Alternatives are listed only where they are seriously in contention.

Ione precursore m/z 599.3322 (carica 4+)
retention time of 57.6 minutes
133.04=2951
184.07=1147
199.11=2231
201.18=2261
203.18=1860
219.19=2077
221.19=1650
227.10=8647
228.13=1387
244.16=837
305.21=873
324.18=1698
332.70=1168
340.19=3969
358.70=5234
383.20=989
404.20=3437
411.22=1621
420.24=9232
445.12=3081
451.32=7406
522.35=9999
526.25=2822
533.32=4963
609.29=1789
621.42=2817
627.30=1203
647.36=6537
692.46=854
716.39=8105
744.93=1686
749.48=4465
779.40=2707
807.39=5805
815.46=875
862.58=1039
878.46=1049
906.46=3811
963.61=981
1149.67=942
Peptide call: (itraq8)-DLNC(cam)VPEIADTLGAVAK(itraq8)
Estimated confidence: very high, 99%
Runners-up: none close
PTMs: an iTRAQ 8-plex tag on the N-terminus, carbamidomethylation on C4 and an iTRAQ 8-plex tag on K17 | Molecular formula: C90[13C]14H176N26[15N]2O33S | Monoisotopic mass: 2393.3086 Da | Cleavages seen: 12 of 16 | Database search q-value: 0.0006 | Observed mass: 2393.300 Da
Assignments: imm(C(cam)) at 133.04, int. PE-CO at 199.11, int. PE at 227.10, int. LN at 228.13, cleaved tag at 305.21, int. PEI at 340.19, int. PEIA at 411.22, b(1) at 420.24, y(1) at 451.32, y(2) at 522.35, int. PEIAD at 526.25, b(2) at 533.32, y(3) at 621.42, int. PEIADT at 627.30, b(3) at 647.36, y(4) at 692.46, y(12)²⁺ at 744.93, y(5) at 749.48, a(4) at 779.40, b(4) at 807.39, a(5) at 878.46, b(5) at 906.46, y(7) at 963.61, y(9) at 1149.67

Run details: Sample species: Rattus rattus. Proteins digested, iTRAQ 8-plex labelled, pooled, fractionated by liquid chromatography (fractions each run separately), analysed by LC-MS/MS on LTQ Orbitrap Velos. Sample conditions: material: INS-1E insulinoma cells; strain: INS-1E. Digested with trypsin. Spectra were recorded on LTQ Orbitrap Velos using HCD fragmentation.